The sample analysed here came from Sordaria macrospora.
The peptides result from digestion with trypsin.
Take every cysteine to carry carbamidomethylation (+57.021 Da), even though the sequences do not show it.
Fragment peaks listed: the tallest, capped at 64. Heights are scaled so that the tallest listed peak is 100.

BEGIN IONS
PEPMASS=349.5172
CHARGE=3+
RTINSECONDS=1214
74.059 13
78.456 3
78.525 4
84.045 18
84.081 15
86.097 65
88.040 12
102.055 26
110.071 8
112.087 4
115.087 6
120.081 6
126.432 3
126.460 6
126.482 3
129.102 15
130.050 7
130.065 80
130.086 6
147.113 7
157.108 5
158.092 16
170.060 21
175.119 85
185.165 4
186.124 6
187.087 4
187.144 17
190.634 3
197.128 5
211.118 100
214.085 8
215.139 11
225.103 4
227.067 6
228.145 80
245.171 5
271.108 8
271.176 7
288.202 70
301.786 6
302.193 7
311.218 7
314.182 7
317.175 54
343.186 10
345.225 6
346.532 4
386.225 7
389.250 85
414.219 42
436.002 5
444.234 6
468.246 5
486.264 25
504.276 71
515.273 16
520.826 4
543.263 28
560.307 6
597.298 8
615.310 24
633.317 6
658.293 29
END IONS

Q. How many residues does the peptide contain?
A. The peptide is 8 residues long.

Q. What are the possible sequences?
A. ARWEDTLR 99%

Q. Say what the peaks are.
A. 175.119 is y1 | 288.202 is y2 | 389.250 is y3 | 504.276 is y4 | 633.317 is y5 | 228.145 is b2 | 543.263 is b4 | 658.293 is b5 | 157.108 is y1-H2O | 158.092 is y1-NH3 | 271.176 is y2-NH3 | 186.124 is y3-H2O 2+ | 486.264 is y4-H2O | 615.310 is y5-H2O | 211.118 is b2-NH3 | 386.225 is a3 | 515.273 is a4 | 187.144 is internal TL-CO | 197.128 is internal TL-H2O | 215.139 is internal TL | 343.186 is internal RW | 74.059 is imm(T) | 84.045 is imm(E-H2O) | 86.097 is imm(L/I) | 88.040 is imm(D) | 102.055 is imm(E) | 112.087 is imm(R-NH3)

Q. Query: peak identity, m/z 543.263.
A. That's b4 at m/z 543.263, in other words the first 4 residues (ARWE), charge 1+.

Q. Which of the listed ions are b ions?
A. b2, b4 and b5.

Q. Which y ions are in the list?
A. y1, y2, y3, y4 and y5.

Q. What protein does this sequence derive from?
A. 5-oxoprolinase (SMACR_03136, A0A8S8ZXX1), residues 1275 to 1282.